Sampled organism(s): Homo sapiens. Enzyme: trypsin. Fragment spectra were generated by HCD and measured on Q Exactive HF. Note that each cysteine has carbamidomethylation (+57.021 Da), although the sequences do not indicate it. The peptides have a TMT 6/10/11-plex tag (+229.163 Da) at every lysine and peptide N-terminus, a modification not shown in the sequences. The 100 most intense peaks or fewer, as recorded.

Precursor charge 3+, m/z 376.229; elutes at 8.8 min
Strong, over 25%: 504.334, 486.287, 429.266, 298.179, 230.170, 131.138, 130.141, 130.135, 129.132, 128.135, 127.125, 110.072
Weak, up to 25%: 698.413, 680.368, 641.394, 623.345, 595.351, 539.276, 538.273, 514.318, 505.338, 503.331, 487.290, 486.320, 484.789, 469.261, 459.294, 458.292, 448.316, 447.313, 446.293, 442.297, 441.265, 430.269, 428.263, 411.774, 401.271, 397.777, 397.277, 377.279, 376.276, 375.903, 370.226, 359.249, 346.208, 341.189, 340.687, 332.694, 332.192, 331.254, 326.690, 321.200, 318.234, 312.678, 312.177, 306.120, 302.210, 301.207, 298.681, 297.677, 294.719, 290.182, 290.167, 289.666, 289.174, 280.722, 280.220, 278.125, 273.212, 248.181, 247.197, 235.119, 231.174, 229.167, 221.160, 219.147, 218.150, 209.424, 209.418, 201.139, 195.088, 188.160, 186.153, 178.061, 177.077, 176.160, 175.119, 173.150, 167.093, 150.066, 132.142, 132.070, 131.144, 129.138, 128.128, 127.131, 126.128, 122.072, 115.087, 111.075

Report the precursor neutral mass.
1125.665 Da, which is the difference m/z − 1.00728 multiplied by 3.

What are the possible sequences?
1) AQGHGAK (very high)

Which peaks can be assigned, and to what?
imm. H = 110.072, b3 = 486.287, y3 = 504.334, b2 = 429.266, whole tag = 230.170, tag reporter = 130.135, tag reporter = 127.125, tag reporter = 128.135, tag reporter = 130.141, tag reporter = 129.132, tag reporter = 131.138, tag reporter = 129.138, tag reporter = 127.131, b1 = 301.207, tag reporter = 128.128, y2 = 447.313, internal GH-CO = 167.093, a3 = 458.292, a1 = 273.212, a2 = 401.271, b4++ = 312.177, y3 isotope = 505.338, b5++ = 340.687, b3 isotope = 487.290, imm. H isotope = 111.075, internal GH = 195.088, b2 isotope = 430.269, y4++ = 321.200, b3-NH3 = 469.261, whole tag isotope = 231.174, tag reporter = 131.144, a4 = 595.351, y5 = 698.413, b4++ isotope = 312.678, b1 isotope = 302.210, y2 isotope = 448.316, tag reporter = 126.128, b5 = 680.368, b4 = 623.345, tag reporter isotope = 132.142, y4 = 641.394, y1-NH3 = 359.249, a3 isotope = 459.294, prec-H2O+++ = 370.226, b5++ isotope = 341.189, y3-H2O = 486.320

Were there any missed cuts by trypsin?
Zero missed sites.